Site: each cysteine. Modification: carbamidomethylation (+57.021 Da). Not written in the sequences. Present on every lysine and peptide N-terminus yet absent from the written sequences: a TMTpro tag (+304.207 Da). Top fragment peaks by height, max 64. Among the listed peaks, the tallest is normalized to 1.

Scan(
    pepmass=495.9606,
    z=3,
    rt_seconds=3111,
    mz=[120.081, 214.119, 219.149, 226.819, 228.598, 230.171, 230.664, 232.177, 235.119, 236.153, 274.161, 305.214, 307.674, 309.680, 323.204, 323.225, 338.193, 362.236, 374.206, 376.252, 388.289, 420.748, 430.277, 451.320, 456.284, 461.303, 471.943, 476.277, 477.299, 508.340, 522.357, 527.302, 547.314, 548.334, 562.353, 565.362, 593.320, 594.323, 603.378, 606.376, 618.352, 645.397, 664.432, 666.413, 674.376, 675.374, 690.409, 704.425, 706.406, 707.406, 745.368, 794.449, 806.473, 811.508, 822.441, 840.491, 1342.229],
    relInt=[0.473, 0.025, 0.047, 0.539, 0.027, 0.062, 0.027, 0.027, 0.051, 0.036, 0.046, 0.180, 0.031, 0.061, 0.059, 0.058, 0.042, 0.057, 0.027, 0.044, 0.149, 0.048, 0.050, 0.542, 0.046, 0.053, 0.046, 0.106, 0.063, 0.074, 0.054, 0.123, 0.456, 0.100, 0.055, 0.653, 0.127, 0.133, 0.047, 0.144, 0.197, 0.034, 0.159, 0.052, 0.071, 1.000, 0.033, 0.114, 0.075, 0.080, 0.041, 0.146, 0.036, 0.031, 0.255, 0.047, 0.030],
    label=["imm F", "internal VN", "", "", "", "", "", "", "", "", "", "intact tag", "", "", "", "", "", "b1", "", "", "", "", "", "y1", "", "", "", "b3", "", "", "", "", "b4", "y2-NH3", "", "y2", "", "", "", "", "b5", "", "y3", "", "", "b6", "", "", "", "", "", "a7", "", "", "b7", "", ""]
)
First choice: GGGAAGFVNK - 0.99
Mods: only the fixed ones
Elemental formula: C54[13C]14H110N14[15N]4O18
Calculated monoisotopic mass: 1484.8597 Da
Precursor error: +0.2 ppm
Intensity explained: 59%
Bonds covered: 8 of 9
Taxon: Bdellovibrio bacteriovorus

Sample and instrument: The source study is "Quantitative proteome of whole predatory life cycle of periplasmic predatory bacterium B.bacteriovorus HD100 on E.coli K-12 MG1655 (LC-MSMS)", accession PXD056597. Taxon: Bdellovibrio bacteriovorus HD100. Conditions of this sample: strain: HD100 and K-12 MG1655; material: cell pellet; genotype: wild type; medium: Ca/HEPES buffer. The protease used was trypsin. The instrument was Orbitrap Fusion Lumos.